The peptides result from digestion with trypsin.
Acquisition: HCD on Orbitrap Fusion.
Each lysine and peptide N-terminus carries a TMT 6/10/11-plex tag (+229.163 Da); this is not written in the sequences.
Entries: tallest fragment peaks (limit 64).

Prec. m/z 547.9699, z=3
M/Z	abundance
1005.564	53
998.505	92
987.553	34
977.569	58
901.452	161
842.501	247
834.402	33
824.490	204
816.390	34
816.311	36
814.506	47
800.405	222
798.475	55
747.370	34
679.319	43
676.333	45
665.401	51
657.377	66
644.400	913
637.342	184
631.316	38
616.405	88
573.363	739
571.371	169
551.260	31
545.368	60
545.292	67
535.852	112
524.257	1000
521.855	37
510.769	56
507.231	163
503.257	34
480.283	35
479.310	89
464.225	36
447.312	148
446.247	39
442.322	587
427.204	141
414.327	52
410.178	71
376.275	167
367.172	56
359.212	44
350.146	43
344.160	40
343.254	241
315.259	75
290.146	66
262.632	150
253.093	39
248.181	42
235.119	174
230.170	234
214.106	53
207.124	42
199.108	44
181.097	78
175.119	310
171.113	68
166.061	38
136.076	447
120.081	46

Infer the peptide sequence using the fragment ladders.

Precursor neutral mass is 1640.888 Da (m/z 547.9699, charge state 3+).

We read the y series from the C-terminus, starting from water plus a proton (19.018):
y1 175.119: +156.101 = R
y2 290.146: +115.027 = D
y3 427.204: +137.058 = H
y4 524.257: +97.053 = P
y5 637.342: +113.085 = L/I
y6 800.405: +163.063 = Y
y7 901.452: +101.047 = T
y8 998.505: +97.053 = P
From: last y ion; to: whole peptide (MH+); difference: 643.39 = a stretch that the mass alone does not identify

b series, read from the N-terminus, beginning at a proton (1.007):
b1 343.254: +342.247 = L/I with the terminal +229.16
b2 442.322: +99.068 = V
b3 573.363: +131.041 = M
b4 644.400: +71.037 = A
b6 842.501: +198.101 = a gap, perhaps P + T
b7 1005.564: +163.063 = Y

LVMAPTYLPHDR, calculated mass 1640.891 Da, is the peptide that was matched. The ladders do not distinguish L from I.

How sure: very strong, 99%
Assignments:
136.076 Y immonium
171.113 PT-CO internal
175.119 y1
181.097 PT-H2O internal
199.108 PT internal
207.124 PH-CO internal
214.106 y3++
230.170 tag ion
235.119 PH internal
253.093 HD internal
262.632 y4++
290.146 y2
315.259 a1
343.254 b1
350.146 PHD internal
410.178 y3-NH3
414.327 a2
427.204 y3
442.322 b2
507.231 y4-NH3
524.257 y4
545.368 a3
573.363 b3
616.405 a4
637.342 y5
644.400 b4
800.405 y6
814.506 a6
824.490 b6-H2O
842.501 b6
901.452 y7
977.569 a7
987.553 b7-H2O
998.505 y8
1005.564 b7